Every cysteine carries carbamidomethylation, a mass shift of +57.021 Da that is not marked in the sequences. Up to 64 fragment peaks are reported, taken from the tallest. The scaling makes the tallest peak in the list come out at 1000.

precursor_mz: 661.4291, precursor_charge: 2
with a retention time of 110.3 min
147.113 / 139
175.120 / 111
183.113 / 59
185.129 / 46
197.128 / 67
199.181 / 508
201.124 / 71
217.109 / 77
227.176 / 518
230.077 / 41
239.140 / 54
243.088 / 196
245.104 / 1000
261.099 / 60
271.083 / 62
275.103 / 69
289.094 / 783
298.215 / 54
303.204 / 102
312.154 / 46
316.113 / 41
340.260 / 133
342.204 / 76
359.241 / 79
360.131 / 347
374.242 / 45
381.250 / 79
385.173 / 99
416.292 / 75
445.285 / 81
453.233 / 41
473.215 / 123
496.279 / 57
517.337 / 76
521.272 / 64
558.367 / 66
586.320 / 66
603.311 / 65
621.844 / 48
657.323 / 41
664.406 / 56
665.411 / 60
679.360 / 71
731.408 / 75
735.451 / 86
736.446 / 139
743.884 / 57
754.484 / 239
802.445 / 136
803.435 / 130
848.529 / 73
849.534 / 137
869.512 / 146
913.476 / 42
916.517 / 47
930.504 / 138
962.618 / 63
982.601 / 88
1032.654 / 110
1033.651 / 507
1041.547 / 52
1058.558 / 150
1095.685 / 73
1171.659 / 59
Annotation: b2 (227.176), a2 (199.181), y7 (754.484), y8 (869.512), y1 (147.113), b3 (340.260), y9 (982.601), y4 (445.285), internal PVIA (381.250), internal LLD (342.204), y10 (1095.685), y5 (558.367), internal DPV (312.154), y3 (374.242)
Rank 1: LLLLDPVIAVQK, probability 0.99
Modified residues: none | Bonds covered: 8 of 11 | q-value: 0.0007 | Residues the ladder does not order: P6-V7, V10-Q11

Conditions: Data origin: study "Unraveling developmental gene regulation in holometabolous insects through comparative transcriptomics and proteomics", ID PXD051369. Sample origin: Bombyx mori. Experimental condition: material: whole animal; time: pupa, day 3 post-pupation; stage: pupa. Proteolysis was carried out with trypsin. For these measurements the instrument was Orbitrap Exploris 480 and fragmentation was done by HCD.